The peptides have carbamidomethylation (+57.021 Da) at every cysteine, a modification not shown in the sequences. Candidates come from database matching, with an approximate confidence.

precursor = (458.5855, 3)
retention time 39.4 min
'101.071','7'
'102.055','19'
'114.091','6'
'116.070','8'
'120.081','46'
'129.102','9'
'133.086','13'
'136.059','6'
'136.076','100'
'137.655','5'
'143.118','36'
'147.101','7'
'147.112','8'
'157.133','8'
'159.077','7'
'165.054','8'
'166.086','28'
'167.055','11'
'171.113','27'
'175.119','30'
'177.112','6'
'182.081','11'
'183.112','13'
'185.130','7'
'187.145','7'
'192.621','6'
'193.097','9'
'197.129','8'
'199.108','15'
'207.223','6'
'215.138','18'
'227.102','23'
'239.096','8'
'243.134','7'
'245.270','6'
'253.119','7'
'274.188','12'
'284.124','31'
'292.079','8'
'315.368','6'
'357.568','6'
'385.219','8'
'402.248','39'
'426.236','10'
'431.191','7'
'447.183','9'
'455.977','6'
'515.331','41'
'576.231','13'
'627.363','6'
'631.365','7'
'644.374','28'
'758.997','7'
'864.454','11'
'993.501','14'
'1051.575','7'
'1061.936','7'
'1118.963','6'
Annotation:
mz,ion
175.119,y1 +R
274.188,y2 +V
402.248,y3 +Q
515.331,y4 +I
644.374,y5 +E
864.454,y7 +GY
993.501,y8 +E
171.113,b2 +VA
385.219,y3-NH3
143.118,a2
157.133,int(AI-CO)
185.130,int(AI)
199.108,int(PE-CO)
215.138,int(EI-CO)
227.102,int(PE)
243.134,int(EI)
284.124,int(PEG)
576.231,int(PEGYE)
101.071,imm. Q
102.055,imm. E
136.076,imm. Y
Peptide call: VAIPEGYEIQVR, confident, 99%
PTMs: none
Mass error: -0.3 ppm
Bonds covered: 8 of 11
Observed mass: 1372.735 Da
Order not shown by the fragments: V1-A2, I3-P4, G6-Y7

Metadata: The proteins were cleaved with trypsin. Instrument: Q Exactive HF (fragmentation by HCD).